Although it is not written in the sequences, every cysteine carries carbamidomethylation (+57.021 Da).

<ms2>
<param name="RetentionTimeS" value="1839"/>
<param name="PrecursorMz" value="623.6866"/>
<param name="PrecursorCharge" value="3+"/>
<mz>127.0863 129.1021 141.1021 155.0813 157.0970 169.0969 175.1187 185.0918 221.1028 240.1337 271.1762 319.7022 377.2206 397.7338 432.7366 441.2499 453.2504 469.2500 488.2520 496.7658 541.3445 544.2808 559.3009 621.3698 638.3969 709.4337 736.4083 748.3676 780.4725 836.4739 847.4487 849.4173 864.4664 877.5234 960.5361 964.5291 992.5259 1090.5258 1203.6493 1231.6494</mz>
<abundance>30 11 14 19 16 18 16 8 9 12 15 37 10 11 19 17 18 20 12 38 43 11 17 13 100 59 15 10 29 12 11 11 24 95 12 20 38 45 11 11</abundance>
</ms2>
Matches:
#1 (ac)-SPQRPKQQPAAPPAVVR: 95%
#2 SPQRPK(ac)QQPAAPPAVVR: 5%
The site of the modification is ambiguous.
Elemental formula: C82H137N27O23 | Precursor error: -0.0 ppm | Explained intensity: 69% | Cleavages seen: 8 of 16 | Protein: Myelin-associated oligodendrocyte basic protein (MOBP, Q13875) | Organism: Homo sapiens | Precursor neutral mass: 1868.038 Da
Fragment assignments (best match): y1 (175.1187) | y5 (541.3445) | y5^2 (271.1762) | y6 (638.3969) | y6^2 (319.7022) | y7 (709.4337) | y8 (780.4725) | y9 (877.5234) | b6 (736.4083) | b7 (864.4664) | b7^2 (432.7366) | b8 (992.5259) | b8^2 (496.7658) | b11 (1231.6494) | y6-NH3 (621.3698) | b8-NH3^2 (488.2520) | a7 (836.4739) | a8 (964.5291) | a11 (1203.6493) | internal-PA-CO (141.1021) | internal-PA (169.0969) | internal-PAA (240.1337)

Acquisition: Taxonomy: Homo sapiens. Recorded for this sample: clinical group: histologically normal; time: adult; material: spinal cord; extract: basic reversed-phase peptide fractionation; method: basic reversed-phase fractionation, LTQ Orbitrap Elite; fraction: 22. Digestion was done with trypsin. For these spectra the fragmentation method was HCD.